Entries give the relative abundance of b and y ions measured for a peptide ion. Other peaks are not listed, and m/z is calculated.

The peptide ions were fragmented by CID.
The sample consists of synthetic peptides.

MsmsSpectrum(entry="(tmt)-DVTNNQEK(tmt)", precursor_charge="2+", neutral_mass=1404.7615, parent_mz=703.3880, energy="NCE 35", mzs=[345.197,376.276,444.266,481.759,505.318,545.313,633.377,659.356,747.420,773.399,861.463,901.458,962.510,1030.500,1061.579], intensities=[725,903,493,41,479,438,205,999,424,301,506,287,917,753,862], annotation=["b1","y1","b2","y6++","y2","b3","y3","b4","y4","b5","y5","b6","y6","b7","y7"])

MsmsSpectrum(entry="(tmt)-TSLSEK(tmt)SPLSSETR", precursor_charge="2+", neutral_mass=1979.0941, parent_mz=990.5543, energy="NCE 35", mzs=[276.167,331.218,405.209,418.250,492.241,531.334,579.273,596.353,617.354,618.366,681.875,692.357,701.421,725.391,744.937,747.409,781.933,788.453,789.410,825.449,852.975,876.442,903.498,1104.667,1191.698,1233.700,1288.751,1362.743,1401.835,1449.775,1488.867,1562.859,1575.899,1649.891,1704.942,1805.990], intensities=[60,90,50,200,120,210,210,70,440,320,70,60,220,160,170,549,180,80,729,450,400,839,669,569,609,839,60,250,270,599,150,200,70,410,999,460], annotation=["y2","b1","y3","b2","y4","b3","y5","b7++","y9++","b4","y10++","y6","b9++","y11++","b10++","b5","y12++","b11++","y7","y13++","b12++","y8","b13++","b6","b7","y9","b8","y10","b9","y11","b10","y12","b11","y13","b12","b13"])

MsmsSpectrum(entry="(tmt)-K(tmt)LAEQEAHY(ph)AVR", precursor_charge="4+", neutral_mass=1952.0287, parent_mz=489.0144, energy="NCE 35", mzs=[175.119,274.187,294.218,345.224,350.760,351.822,363.160,386.278,398.679,418.515,450.800,455.935,463.200,514.829,527.229,536.944,560.623,579.350,587.428,588.254,591.751,593.646,614.869,627.269,683.398,683.811,725.313,796.350,900.592], intensities=[80,30,60,120,70,20,649,210,699,20,380,280,40,370,10,400,430,989,40,629,30,170,999,20,50,20,220,60,10], annotation=["y1","y2","b1++","y3","b2++","y8+++","y5++","b3++","y6++","y10+++","b4++","b8+++","y7++","b5++","y8++","b9+++","b10+++","b6++","b1","y4","y9++","b11+++","b7++","y10++","b8++","y11++","y5","y6","b4"])

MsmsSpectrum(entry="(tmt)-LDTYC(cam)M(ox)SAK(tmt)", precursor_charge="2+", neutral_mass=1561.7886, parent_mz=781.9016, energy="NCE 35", mzs=[343.254,376.276,447.313,458.281,534.345,559.329,681.380,722.392,841.411,882.423,1004.474,1029.458,1105.522,1116.490,1187.527,1220.549], intensities=[162,212,112,999,150,150,50,200,125,137,100,50,524,37,100,150], annotation=["b1","y1","y2","b2","y3","b3","y4","b4","y5","b5","y6","b6","y7","b7","b8","y8"])

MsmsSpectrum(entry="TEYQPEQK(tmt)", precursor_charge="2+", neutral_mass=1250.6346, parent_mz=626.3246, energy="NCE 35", mzs=[231.098,365.718,376.276,394.161,429.748,504.334,511.279,522.219,575.801,633.377,730.430,748.315,858.488,876.373,1021.552], intensities=[70,90,90,80,60,80,240,280,10,20,999,20,50,40,20], annotation=["b2","y4++","y1","b3","y5++","y2","y6++","b4","y7++","y3","y4","b6","y5","b7","y6"])

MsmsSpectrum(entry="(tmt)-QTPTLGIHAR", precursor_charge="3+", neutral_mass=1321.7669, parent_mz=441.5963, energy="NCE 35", mzs=[175.119,192.111,246.156,248.653,277.164,333.706,358.229,383.215,384.230,459.276,483.280,496.299,539.316,553.320,556.329,574.835,657.377,666.405,767.452,770.461,827.482,864.505,940.567], intensities=[130,150,130,290,240,330,30,589,190,190,50,220,250,999,60,80,330,190,50,60,150,10,40], annotation=["y1","y3++","y2","y4++","y5++","y6++","b1","y3","y7++","b2","y9++","y4","b8++","y5","b3","b9++","b4","y6","y7","b5","b6","y8","b7"])

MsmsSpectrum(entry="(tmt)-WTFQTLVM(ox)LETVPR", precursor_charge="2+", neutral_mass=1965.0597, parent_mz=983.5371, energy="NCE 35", mzs=[371.240,416.250,472.288,517.297,537.305,587.829,601.330,664.366,714.414,725.392,792.424,861.450,893.472,960.518,1006.556,1073.602,1105.624,1174.650,1252.660,1302.709,1365.744,1449.777,1494.786,1550.825,1595.834,1694.902,1791.955], intensities=[100,400,649,400,225,75,250,450,400,100,624,300,724,849,575,225,999,325,200,325,150,250,275,450,100,50,100], annotation=["y3","b1","y4","b2","y9++","y10++","y5","b3","y6","y12++","b4","y7","b5","y8","b6","y9","b7","y10","b8","y11","b9","y12","b10","y13","b11","b12","b13"])

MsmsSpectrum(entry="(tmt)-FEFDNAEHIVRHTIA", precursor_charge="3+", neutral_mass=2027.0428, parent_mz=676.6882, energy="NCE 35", mzs=[304.187,377.239,405.253,441.246,473.783,506.281,538.304,573.823,597.347,610.283,630.844,653.350,666.825,688.357,696.415,716.359,761.892,768.377,794.409,809.499,826.413,862.939,882.419,913.463,946.558,953.457,970.005,1075.601,1082.499], intensities=[16,63,32,79,206,159,79,79,428,999,539,571,95,32,634,190,127,666,460,476,111,317,190,95,206,174,16,48,539], annotation=["y3","b1","y7++","y4","y8++","b2","y9++","y10++","y5","b8++","y11++","b3","b9++","y12++","y6","b10++","y13++","b4","b11++","y7","y14++","b12++","b5","b13++","y8","b6","b14++","y9","b7"])